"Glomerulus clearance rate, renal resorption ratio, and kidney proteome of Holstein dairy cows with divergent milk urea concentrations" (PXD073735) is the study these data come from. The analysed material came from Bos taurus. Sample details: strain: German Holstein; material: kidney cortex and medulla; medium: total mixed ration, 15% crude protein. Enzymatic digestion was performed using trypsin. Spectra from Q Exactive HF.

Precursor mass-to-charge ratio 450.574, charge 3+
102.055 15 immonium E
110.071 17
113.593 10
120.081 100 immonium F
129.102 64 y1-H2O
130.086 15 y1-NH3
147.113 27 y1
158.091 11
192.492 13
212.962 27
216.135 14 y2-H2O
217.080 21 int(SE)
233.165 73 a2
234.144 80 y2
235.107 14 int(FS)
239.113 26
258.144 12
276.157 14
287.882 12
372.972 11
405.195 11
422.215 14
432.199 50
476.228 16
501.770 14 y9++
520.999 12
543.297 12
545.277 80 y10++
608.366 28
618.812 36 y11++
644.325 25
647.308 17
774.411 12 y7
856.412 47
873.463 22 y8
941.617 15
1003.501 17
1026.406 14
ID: LFSEVARPTDSK (prob. 99%)
Modifications: none; Elemental formula: C59H96N16O20; Calculated monoisotopic mass: 1348.6987 Da; Explained intensity: 58%; Taxon: Bos taurus; Residues the ladder does not order: A6-D10